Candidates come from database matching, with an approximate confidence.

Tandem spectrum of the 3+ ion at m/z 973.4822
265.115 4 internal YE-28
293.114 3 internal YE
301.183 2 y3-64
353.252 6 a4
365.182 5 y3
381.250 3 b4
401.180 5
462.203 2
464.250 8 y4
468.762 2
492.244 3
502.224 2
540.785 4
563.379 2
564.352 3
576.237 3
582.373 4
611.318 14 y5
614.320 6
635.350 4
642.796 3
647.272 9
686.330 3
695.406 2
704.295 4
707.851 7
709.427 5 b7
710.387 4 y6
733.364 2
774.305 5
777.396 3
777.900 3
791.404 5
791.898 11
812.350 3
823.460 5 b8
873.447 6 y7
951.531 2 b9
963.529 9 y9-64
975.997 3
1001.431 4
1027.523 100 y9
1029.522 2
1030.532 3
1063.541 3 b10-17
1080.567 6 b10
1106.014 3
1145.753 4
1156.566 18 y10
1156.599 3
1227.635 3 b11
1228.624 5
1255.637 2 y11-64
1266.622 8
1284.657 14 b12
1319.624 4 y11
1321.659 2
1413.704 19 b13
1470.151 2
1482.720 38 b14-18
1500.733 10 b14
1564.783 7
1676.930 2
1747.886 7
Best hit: IGPLTVQNQEFGESVYEPGYVFVM[+15.9949]AK - firm
Calculated monoisotopic mass: 2917.4208 Da; Precursor mass error: +1.4 ppm; Bond coverage: 17 of 25; Observed mass: 2917.425 Da; Order not shown by the fragments: I1-L4, T5-Q7, P18-G19, M24-K26

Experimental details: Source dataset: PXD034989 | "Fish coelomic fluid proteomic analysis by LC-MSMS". Enzyme: trypsin. The experiment used timsTOF Pro as its mass spectrometer.